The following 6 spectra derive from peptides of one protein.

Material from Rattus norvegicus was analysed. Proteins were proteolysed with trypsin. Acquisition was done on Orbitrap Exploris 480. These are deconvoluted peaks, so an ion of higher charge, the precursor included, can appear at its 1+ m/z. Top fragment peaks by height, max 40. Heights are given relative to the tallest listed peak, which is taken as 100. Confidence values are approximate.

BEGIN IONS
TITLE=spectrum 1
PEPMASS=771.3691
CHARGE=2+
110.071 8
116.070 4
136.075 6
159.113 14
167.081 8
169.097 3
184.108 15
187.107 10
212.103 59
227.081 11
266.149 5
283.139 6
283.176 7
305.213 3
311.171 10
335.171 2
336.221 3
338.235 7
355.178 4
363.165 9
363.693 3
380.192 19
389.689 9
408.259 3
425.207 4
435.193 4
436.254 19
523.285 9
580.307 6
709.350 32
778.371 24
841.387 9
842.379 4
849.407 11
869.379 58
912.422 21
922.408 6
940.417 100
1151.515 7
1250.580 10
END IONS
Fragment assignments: 436.254 [b1 +[TMTpro]-M]; 523.285 [b2 +S]; 580.307 [b3 +G]; 709.350 [b4 +E]; 869.379 [b5 +C[Carbamidomethyl]]; 940.417 [b6 +A]; 1151.515 [b8 +PN]; 1250.580 [b9 +V]; 187.107 [y2-H2O]; 922.408 [b6-H2O]; 408.259 [a1]; 841.387 [a5]; 912.422 [a6]; 169.097 [int. AP]; 184.108 [int. PN-CO]; 212.103 [int. PN]; 283.139 [int. APN]; 311.171 [int. PNV]; 305.213 [tag ion]
Best hit: [TMTpro]-MSGEC[Carbamidomethyl]APNVSVS (secure)

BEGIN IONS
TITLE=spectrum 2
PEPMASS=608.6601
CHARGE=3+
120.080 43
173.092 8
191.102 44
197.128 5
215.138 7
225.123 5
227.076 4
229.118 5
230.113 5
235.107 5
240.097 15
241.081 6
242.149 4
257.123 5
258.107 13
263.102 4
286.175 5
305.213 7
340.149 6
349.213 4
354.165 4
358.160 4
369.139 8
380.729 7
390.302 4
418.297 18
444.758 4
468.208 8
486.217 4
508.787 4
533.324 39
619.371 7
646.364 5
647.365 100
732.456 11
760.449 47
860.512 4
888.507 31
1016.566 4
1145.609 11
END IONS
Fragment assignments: 191.102 [y2 +TA]; 418.297 [b1 +[TMTpro]-L]; 533.324 [b2 +D]; 647.365 [b3 +N]; 760.449 [b4 +L]; 888.507 [b5 +Q]; 1016.566 [b6 +Q]; 1145.609 [b7 +E]; 173.092 [y2-H2O]; 286.175 [y3-H2O]; 390.302 [a1]; 619.371 [a3]; 732.456 [a4]; 860.512 [a5]; 197.128 [int. LT-H2O]; 215.138 [int. LT]; 229.118 [int. ID]; 230.113 [int. QE-CO]; 235.107 [int. DF-CO]; 240.097 [int. QE-H2O]; 242.149 [int. LQ]; 257.123 [int. QQ]; 258.107 [int. QE]; 263.102 [int. DF]; 340.149 [int. EID-H2O]; 358.160 [int. EID]; 486.217 [int. QEID]; 120.080 [Imm-F]; 305.213 [tag ion]
Best hit: [TMTpro]-LDNLQQEIDFLTA (secure)

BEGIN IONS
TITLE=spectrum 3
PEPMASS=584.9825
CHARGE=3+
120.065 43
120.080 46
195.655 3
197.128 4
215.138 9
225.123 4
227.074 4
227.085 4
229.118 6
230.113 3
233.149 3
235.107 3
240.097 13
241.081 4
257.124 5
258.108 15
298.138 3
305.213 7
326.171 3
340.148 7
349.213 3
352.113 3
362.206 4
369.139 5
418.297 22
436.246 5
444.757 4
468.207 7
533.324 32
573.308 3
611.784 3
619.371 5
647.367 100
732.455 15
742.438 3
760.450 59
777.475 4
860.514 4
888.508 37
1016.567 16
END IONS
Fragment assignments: 120.065 [y1 +T]; 233.149 [y2 +L]; 418.297 [b1 +[TMTpro]-L]; 533.324 [b2 +D]; 647.367 [b3 +N]; 760.450 [b4 +L]; 888.508 [b5 +Q]; 1016.567 [b6 +Q]; 215.138 [y2-H2O]; 362.206 [y3-H2O]; 742.438 [b4-H2O]; 619.371 [a3]; 732.455 [a4]; 860.514 [a5]; 229.118 [int. ID]; 230.113 [int. QE-CO]; 240.097 [int. QE-H2O]; 257.124 [int. QQ]; 258.108 [int. QE]; 120.080 [Imm-F]; 305.213 [tag ion]
Best hit: [TMTpro]-LDNLQQEIDFLT (secure)

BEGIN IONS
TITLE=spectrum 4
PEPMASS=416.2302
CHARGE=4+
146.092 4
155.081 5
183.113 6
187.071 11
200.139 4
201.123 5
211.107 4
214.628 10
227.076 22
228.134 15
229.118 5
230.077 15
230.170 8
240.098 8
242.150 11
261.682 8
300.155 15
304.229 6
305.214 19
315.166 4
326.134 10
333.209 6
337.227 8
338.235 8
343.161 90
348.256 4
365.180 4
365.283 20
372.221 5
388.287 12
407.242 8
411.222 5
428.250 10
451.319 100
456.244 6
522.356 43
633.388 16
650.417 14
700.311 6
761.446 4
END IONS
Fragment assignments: 451.319 [y1 +K[TMTpro]]; 522.356 [y2 +A]; 261.682 [y2++]; 650.417 [y3 +Q]; 228.134 [b2 +LN]; 343.161 [b3 +D]; 456.244 [b4 +L]; 700.311 [b6 +ED]; 633.388 [y3-NH3]; 761.446 [y4-NH3]; 211.107 [b2-NH3]; 326.134 [b3-NH3]; 200.139 [a2]; 315.166 [a3]; 428.250 [a4]; 187.071 [int. DA]; 201.123 [int. DL-CO]; 229.118 [int. DL]; 230.077 [int. ND]; 242.150 [int. LQ]; 300.155 [int. DAL]; 305.214 [tag ion]
Best hit: LNDLEDALQQAK[TMTpro] (secure)

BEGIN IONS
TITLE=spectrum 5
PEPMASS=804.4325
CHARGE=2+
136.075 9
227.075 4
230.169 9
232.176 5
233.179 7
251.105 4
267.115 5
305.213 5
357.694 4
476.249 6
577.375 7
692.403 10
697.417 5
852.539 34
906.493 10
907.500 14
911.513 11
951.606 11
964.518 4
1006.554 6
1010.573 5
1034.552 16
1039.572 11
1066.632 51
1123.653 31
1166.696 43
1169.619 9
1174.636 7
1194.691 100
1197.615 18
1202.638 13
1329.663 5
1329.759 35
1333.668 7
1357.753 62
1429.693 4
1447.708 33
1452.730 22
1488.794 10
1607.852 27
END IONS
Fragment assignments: 251.105 [y2 +MT]; 852.539 [b2 +[TMTpro]-K[TMTpro]D]; 951.606 [b3 +V]; 1066.632 [b4 +D]; 1123.653 [b5 +G]; 1194.691 [b6 +A]; 1357.753 [b7 +Y]; 1488.794 [b8 +M]; 1166.696 [a6]; 1329.759 [a7]; 1607.852 [precursor]; 136.075 [Imm-Y]; 305.213 [tag ion]
Best hit: [TMTpro]-K[TMTpro]DVDGAYMT (secure)

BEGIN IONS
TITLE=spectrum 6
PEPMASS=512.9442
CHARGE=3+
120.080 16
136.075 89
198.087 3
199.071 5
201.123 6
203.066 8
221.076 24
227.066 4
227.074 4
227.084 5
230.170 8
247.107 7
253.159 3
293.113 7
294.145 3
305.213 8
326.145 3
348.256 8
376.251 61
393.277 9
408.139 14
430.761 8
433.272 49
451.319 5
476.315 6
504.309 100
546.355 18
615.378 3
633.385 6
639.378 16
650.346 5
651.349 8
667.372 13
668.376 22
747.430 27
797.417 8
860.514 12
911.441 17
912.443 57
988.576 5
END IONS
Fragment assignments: 221.076 [y2 +SD]; 433.272 [b1 +[TMTpro]-Q]; 546.355 [b2 +I]; 633.385 [b3 +S]; 747.430 [b4 +N]; 860.514 [b5 +L]; 988.576 [b6 +Q]; 203.066 [y2-H2O]; 615.378 [b3-H2O]; 305.213 [tag ion]
Best hit: [TMTpro]-QISNLQQSISD (secure)

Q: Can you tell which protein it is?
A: Keratin, type II cytoskeletal 1 (KRT1, P04264, Homo sapiens).

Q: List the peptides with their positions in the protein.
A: KDVDGAYMT (289-297), LDNLQQEIDFLT (305-316), LDNLQQEIDFLTA (305-317), QISNLQQSISD (418-428), LNDLEDALQQAK (444-455), MSGECAPNVSVS (493-504).

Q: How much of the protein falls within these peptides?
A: The peptides include 57 of the 644 residues of the protein (9%).